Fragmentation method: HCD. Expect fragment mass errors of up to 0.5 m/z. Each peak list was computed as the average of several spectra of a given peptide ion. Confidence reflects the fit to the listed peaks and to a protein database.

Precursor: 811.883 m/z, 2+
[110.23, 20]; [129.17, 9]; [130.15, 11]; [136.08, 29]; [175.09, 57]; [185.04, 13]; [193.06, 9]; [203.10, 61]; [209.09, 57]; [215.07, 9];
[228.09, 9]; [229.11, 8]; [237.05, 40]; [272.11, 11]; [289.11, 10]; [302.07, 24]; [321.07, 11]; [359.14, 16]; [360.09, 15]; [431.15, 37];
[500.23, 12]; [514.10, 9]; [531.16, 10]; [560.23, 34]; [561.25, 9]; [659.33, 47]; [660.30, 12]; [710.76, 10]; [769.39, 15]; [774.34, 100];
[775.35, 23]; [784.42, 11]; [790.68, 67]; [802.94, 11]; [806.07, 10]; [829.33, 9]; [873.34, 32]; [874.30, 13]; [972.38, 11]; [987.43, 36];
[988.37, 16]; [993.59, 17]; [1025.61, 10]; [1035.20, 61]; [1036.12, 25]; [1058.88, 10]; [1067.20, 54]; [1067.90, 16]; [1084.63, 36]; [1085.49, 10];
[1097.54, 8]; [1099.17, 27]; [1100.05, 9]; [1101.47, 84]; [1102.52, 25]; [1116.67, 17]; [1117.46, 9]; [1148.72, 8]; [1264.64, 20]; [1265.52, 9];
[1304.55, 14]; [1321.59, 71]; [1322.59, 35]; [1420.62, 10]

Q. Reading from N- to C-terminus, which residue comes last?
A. Arginine [R].

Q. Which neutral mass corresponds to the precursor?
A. Neutral mass: 1621.751 Da; formula: (m/z − 1.00728) × 2.

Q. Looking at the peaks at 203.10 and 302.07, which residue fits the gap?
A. Gap: 98.97 | Match: valine (V) | Residue mass: 99.07

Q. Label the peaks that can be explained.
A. y7 (774.34); y10 (1101.47); y12 (1321.59); b2 (203.10); y1 or a2 (175.09); y6 (659.33); y4 (431.15); y9 (987.43); y12 13C (1322.59); y5 (560.23); y8 (873.34); Imm-Y (136.08); y10 13C (1102.52); b3 (302.07); y7 13C (775.35); y11 (1264.64); b4 (359.14); y9 13C (988.37); y12-NH3 (1304.55); y8 13C (874.30); b2-H2O (185.04); y6 13C (660.30); precursor-H2O++ (802.94); y2-NH3 (272.11); y2 (289.11); y13++ (710.76); y13 (1420.62); y5 13C (561.25); y11 13C (1265.52)

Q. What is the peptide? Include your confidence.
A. MAVGYNNVDVEAANR, probability 99%